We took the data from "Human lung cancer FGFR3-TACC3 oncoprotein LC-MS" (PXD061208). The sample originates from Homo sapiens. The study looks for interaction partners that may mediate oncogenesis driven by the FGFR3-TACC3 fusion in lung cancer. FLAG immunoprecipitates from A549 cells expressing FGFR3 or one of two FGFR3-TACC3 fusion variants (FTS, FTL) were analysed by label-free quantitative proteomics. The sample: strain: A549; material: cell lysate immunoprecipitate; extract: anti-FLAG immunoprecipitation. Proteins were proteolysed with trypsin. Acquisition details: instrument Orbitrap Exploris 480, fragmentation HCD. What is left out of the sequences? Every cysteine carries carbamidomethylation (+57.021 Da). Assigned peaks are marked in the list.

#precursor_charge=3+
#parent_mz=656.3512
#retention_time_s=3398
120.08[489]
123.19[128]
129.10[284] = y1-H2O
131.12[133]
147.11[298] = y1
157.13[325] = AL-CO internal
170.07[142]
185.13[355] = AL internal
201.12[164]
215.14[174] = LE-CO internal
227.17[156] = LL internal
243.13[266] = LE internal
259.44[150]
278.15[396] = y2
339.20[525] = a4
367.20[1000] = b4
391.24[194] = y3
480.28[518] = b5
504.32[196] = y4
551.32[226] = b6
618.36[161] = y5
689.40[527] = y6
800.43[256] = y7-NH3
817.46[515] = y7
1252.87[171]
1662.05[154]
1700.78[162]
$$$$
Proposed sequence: [Glu->pyro-Glu]-EAALLALEEDIQANLIMK
Reliability: uncertain
Neutral mass: 1966.032 Da